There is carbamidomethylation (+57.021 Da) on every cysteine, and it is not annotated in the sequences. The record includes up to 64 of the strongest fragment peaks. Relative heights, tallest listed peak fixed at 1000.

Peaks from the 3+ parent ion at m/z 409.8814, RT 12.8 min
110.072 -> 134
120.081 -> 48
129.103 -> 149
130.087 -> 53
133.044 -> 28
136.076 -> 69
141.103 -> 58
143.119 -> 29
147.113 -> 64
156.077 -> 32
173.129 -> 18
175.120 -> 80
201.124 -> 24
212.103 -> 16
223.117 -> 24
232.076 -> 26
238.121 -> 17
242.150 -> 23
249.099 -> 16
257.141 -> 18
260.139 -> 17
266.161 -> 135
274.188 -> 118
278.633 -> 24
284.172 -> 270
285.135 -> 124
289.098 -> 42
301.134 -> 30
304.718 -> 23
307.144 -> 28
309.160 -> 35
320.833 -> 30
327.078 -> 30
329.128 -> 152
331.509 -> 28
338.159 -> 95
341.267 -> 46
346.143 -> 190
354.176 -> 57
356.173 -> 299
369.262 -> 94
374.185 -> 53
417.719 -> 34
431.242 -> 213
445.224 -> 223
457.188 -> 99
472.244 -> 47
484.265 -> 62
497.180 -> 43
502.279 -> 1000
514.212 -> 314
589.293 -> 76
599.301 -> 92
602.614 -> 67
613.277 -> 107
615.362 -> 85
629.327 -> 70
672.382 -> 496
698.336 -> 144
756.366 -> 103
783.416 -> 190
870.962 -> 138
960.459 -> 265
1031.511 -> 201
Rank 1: VPACQGIAFHK
How sure: confident
Monoisotopic mass: 1226.6230 Da
Precursor mass error: -0.5 ppm
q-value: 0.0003
From protein: acylaminoacyl-peptidase (BN1205_005010, B6KGU4)
Location: 783-793
Protein's organism: Toxoplasma gondii
Observed mass: 1226.622 Da
Identified fragments: imm(H) 110.072 | imm(F) 120.081 | y1-H2O 129.103 | y1-NH3 130.087 | imm(C(cam)) 133.044 | y1 147.113 | int. AC 232.076 | int. GIA 242.150 | int. FH-CO 257.141 | y2-H2O 266.161 | y2 284.172 | int. FH 285.135 | int. CQ 289.098 | int. PAC 329.128 | int. AFH 356.173 | y3 431.242 | int. PACQ 457.188 | y4-H2O 484.265 | y4 502.279 | int. PACQG 514.212 | b6 613.277 | y5 615.362 | y6 672.382 | y7-NH3 783.416 | y9 1031.511

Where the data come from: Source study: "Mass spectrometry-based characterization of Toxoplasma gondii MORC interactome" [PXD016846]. Species listed for the study: Toxoplasma gondii RH and Toxoplasma gondii PRU. The sample: genotype: HA-Flag-tagged MORC, ku80 knockout; material: parasite cell extract, affinity purified eluate gel band; treatment: anti-FLAG pull-down of MORC. Proteins were subjected to digestion with trypsin.